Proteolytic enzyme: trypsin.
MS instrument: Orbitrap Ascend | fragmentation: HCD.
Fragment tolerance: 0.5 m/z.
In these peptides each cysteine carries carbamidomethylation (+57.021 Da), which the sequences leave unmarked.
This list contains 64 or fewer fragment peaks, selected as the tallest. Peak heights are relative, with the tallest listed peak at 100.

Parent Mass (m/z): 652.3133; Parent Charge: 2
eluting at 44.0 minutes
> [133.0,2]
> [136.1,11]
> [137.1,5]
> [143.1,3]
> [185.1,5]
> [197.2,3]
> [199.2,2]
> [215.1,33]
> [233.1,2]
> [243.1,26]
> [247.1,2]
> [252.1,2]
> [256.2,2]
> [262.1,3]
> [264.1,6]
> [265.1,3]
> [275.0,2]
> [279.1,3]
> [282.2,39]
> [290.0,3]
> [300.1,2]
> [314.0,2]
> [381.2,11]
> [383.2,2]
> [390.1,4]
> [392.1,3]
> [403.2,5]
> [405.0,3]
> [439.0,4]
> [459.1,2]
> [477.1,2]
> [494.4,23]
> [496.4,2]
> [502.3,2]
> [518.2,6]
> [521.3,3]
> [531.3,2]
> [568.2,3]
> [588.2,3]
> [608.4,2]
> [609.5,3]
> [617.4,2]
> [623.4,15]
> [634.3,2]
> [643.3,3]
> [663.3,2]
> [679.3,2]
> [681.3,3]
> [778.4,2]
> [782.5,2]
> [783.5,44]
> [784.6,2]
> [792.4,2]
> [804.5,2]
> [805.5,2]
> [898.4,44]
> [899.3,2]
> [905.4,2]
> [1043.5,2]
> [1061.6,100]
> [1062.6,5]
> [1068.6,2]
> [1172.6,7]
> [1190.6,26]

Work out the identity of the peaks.
136.1 -> Imm-Y; 185.1 -> y1; 215.1 -> a2; 243.1 -> b2; 264.1 -> y2-H2O; 282.2 -> y2; 381.2 -> y3; 494.4 -> y4; 521.3 -> b4; 531.3 -> y8(2+); 623.4 -> y5; 643.3 -> prec-H2O(2+); 681.3 -> b5; 783.5 -> y6; 784.6 -> y6 iso1; 792.4 -> b6-H2O; 898.4 -> y7; 899.3 -> y7 iso1; 1043.5 -> y8-H2O; 1061.6 -> y8; 1062.6 -> y8 iso1; 1172.6 -> y9-H2O; 1190.6 -> y9

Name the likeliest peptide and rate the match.
IEYDCELVPR(+10) [almost certain]

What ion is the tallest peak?
For m/z 1061.6, the assignment is y8: the last 8 residues (YDCELVPR), charge 1+.

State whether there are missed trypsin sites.
None present.

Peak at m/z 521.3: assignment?
At m/z 521.3 the ion is b4, which denotes the first 4 residues (IEYD), charge 1+.

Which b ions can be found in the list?
b2, b4 and b5.